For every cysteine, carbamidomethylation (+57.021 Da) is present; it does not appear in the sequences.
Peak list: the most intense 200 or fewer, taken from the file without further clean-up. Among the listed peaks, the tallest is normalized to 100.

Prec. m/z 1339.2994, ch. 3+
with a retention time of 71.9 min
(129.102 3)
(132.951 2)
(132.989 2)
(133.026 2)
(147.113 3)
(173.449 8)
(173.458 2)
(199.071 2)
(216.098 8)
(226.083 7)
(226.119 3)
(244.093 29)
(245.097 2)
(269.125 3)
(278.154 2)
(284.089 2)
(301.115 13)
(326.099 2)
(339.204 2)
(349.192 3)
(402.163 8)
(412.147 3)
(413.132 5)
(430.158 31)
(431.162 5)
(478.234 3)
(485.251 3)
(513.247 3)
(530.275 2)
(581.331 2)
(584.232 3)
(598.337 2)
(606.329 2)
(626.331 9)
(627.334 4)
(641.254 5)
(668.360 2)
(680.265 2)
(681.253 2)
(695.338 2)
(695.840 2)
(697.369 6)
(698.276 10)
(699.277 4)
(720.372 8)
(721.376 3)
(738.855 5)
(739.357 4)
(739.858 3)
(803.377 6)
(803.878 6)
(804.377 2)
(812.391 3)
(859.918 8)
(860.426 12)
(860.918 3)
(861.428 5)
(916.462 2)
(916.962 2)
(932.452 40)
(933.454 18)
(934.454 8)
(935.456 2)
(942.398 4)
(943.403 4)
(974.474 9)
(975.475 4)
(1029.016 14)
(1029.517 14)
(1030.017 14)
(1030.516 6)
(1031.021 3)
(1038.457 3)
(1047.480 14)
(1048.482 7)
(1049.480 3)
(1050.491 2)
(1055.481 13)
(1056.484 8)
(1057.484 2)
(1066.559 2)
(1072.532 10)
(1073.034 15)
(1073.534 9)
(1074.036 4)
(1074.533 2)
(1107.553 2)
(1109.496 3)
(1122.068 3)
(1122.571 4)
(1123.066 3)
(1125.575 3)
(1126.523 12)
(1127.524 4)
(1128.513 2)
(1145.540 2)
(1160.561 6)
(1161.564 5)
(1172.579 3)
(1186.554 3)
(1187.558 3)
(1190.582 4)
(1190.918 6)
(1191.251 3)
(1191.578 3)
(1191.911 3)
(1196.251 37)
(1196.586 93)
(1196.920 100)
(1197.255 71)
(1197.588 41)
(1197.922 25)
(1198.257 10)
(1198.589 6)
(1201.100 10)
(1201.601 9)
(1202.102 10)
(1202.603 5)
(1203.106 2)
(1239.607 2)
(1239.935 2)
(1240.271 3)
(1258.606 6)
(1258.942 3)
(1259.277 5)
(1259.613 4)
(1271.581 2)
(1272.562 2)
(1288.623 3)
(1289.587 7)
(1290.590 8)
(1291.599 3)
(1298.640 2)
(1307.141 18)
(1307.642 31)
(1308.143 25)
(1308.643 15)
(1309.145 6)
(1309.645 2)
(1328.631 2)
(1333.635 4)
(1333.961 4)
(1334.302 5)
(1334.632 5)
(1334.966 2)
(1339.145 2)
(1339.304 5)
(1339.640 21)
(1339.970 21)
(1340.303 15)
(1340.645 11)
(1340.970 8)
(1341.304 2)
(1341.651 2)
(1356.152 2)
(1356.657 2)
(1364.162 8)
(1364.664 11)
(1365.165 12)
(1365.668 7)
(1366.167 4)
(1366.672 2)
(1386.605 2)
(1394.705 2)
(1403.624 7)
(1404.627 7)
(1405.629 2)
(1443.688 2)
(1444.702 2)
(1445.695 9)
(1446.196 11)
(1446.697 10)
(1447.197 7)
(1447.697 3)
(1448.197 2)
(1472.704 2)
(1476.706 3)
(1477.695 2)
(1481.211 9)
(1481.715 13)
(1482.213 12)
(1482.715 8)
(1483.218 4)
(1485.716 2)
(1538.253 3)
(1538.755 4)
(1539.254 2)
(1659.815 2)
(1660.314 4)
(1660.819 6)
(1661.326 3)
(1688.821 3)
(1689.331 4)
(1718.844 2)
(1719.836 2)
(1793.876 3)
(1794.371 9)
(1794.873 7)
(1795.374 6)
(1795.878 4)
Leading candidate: NEGEPGGGPFLAYNPDGTVSPQILESTQIDPDNKEAMK
Confidence: 99%
Other contenders: n/a
Formula: C173H267N45O63S
Mass error: -0.7 ppm
Explained intensity: 60%
Cleavages seen: 31 of 37
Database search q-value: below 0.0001
Observed mass: 4014.876 Da
Annotated peaks:
129.10  y1-H2O
147.11  y1
216.10  a2
226.08  b2-H2O
226.12  int. PQ
244.09  b2
245.10  b2 13C
269.13  int. PGGG
278.15  y2
284.09  b3-NH3
301.12  b3
339.20  int. PQI
349.19  y3
402.16  a4
412.15  b4-H2O
413.13  b4-NH3
430.16  b4
431.16  b4 13C
478.23  y4
513.25  int. PGGGPF
581.33  int. PQILE
584.23  b6
606.33  y5
641.25  b7
668.36  int. PQILES
680.27  b8-H2O
681.25  b8-NH3
695.34  y12++
695.84  y12++ 13C
698.28  b8
699.28  b8 13C
720.37  y6
721.38  y6 13C
738.86  y13++
739.36  y13++ 13C
739.86  y13++ 13C2
803.38  y14++
803.88  y14++ 13C
804.38  y14++ 13C2
859.92  y15++
860.43  y15++ 13C
916.46  y16++
916.96  y16++ 13C
932.45  y8
933.45  y8 13C
934.45  y8 13C2
935.46  y8 13C3
942.40  b10
943.40  b10 13C
1029.02  y18++
1029.52  y18++ 13C
1030.02  y18++ 13C2
1030.52  y18++ 13C3
1038.46  b11-NH3
1047.48  y9
1048.48  y9 13C
1049.48  y9 13C2
1050.49  y9 13C3
1055.48  b11
1056.48  b11 13C
1057.48  b11 13C2
1072.53  y19++
1073.03  y19++ 13C
1073.53  y19++ 13C2
1074.04  y19++ 13C3
1109.50  b12-NH3
1122.07  y20++
1122.57  y20++ 13C
1123.07  y20++ 13C2
1126.52  b12
1127.52  b12 13C
1160.56  y10
1161.56  y10 13C
1201.10  y22++
1201.60  y22++ 13C
1202.10  y22++ 13C2
1202.60  y22++ 13C3
1258.61  y23++
1271.58  b13-H2O
1272.56  b13-NH3
1288.62  y11
1289.59  b13
1290.59  b13 13C
1291.60  b13 13C2
1298.64  y24-NH3++
1307.14  y24++
1307.64  y24++ 13C
1308.14  y24++ 13C2
1308.64  y24++ 13C3
1333.64  prec-NH3+++
1333.96  prec-NH3+++ 13C
1334.30  prec-NH3+++ 13C2
1334.63  prec-NH3+++ 13C3
1339.30  prec+++
1339.64  prec+++ 13C
1339.97  prec+++ 13C2
1340.30  prec+++ 13C3
1364.16  y25++
1364.66  y25++ 13C
1365.17  y25++ 13C2
1365.67  y25++ 13C3
1386.61  b14-NH3
1403.62  b14
1404.63  b14 13C
1405.63  b14 13C2
1445.70  y26++
1446.20  y26++ 13C
1446.70  y26++ 13C2
1447.20  y26++ 13C3
1472.70  y27-NH3++
1476.71  y13
1481.21  y27++
1481.72  y27++ 13C
1482.21  y27++ 13C2
1482.72  y27++ 13C3
1659.82  y30++
1660.31  y30++ 13C
1660.82  y30++ 13C2
1661.33  y30++ 13C3
1718.84  y15
1719.84  y15 13C
1793.88  y34++
1794.37  y34++ 13C
1794.87  y34++ 13C2
1795.37  y34++ 13C3

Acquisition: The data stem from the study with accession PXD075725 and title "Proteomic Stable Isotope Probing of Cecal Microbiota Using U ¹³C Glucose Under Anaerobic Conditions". The sample: organism: mouse cecal microbiota; treatment: 100% U-13C glucose labelling; medium: deoxygenated M9 medium with 0.3 g/L sodium thioglycolate; setting: anaerobic incubation. Digest: trypsin. How were the spectra acquired? On Orbitrap Fusion Lumos, using HCD.